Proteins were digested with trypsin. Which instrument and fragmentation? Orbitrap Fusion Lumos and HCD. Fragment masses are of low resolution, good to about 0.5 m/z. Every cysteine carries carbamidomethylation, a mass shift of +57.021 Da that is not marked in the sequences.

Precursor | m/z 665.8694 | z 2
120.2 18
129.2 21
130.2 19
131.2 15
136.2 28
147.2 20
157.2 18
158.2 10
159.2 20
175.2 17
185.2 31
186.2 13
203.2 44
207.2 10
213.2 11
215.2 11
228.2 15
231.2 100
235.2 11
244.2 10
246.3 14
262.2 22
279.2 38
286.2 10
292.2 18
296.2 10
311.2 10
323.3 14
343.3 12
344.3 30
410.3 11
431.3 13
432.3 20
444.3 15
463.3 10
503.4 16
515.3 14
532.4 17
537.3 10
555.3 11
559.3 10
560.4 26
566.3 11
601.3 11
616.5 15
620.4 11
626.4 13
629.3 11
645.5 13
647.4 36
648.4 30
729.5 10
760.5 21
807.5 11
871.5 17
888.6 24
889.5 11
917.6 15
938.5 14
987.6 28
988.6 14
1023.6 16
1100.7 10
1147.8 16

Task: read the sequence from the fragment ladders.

The precursor sits at m/z 665.8694 with charge 2+, so the neutral mass is 1329.724 Da.

Take water plus a proton (19.018) as the start and read the y series from the C-terminus:
y1 147.2: +128.2 = K/Q
y2 246.3: +99.1 = V
y4 431.3: +185.0 = a gap that may be A + N, or G + K/Q (this step gives no order)
y5 532.4: +101.1 = T
y6 645.5: +113.1 = L/I
y7 760.5: +115.0 = D
y8 888.6: +128.1 = K/Q
y9 987.6: +99.0 = V
y10 1100.7: +113.1 = L/I
Subtracting the last y ion from MH+: 230.0 = a gap that may be D + D, or E + T, or M + V (this step gives no order)

Series: b; read from: N-terminus; start: a proton (1.007):
b2 231.2: +230.2 = a gap that may be D + D, or E + T, or M + V (this step gives no order)
b3 344.3: +113.1 = L/I

From these steps alone: {230.2}LV(K/Q)DLT{185.0}V(K/Q). L stands for leucine or isoleucine, which have the same mass.

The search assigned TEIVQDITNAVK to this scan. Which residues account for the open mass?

230.2 Da is TE, whose residues add up to 230.090.
185.0 Da is NA, whose residues add up to 185.080.
Total: 1329.714 Da calculated, 1329.724 Da from the precursor.

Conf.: 99%
Assignments:
129.2: y1-H2O+
147.2: y1+
203.2: a2+
213.2: b2-H2O+
228.2: y2-H2O+
231.2: b2+
246.3: y2+
323.3: y6++
344.3: b3+
431.3: y4+
532.4: y5+
645.5: y6+
760.5: y7+
871.5: y8-NH3+
888.6: y8+
889.5: y8+ 13C
987.6: y9+
988.6: y9+ 13C
1100.7: y10+